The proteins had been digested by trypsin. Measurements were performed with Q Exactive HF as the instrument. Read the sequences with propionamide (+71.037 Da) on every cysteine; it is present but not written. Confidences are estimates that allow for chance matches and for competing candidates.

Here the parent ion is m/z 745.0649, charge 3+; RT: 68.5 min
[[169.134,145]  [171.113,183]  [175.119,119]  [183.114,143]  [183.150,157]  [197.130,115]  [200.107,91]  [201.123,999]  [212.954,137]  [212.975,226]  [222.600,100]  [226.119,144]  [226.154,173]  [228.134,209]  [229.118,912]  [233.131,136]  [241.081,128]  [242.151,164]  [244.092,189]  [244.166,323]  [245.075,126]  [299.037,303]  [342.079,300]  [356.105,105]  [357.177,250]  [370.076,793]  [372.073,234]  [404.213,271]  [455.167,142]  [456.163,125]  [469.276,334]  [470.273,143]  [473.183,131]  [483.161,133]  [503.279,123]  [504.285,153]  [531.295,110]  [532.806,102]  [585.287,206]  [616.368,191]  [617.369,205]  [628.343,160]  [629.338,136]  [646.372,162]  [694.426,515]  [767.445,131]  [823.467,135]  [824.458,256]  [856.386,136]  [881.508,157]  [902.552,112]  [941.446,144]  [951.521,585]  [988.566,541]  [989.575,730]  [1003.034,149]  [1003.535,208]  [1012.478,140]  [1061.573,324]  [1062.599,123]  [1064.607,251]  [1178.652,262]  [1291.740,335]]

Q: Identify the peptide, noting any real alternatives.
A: VEEDLDQILNLGAEPKPQPK - high

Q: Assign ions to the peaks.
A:
244.166  y2
469.276  y4
694.426  y6
823.467  y7
951.521  y9
1064.607  y10
532.806  y10 2+
1178.652  y11
1291.740  y12
646.372  y12 2+
824.458  y15 2+
1003.034  y18 2+
229.118  b2
473.183  b4
226.154  y2-H2O
201.123  a2
242.151  internal-LGA
357.177  internal-LDQ
1003.535  y18 2+ M+1

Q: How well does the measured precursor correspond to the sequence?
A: Calculation gives m/z 745.0619, hence an error of +4.1 ppm.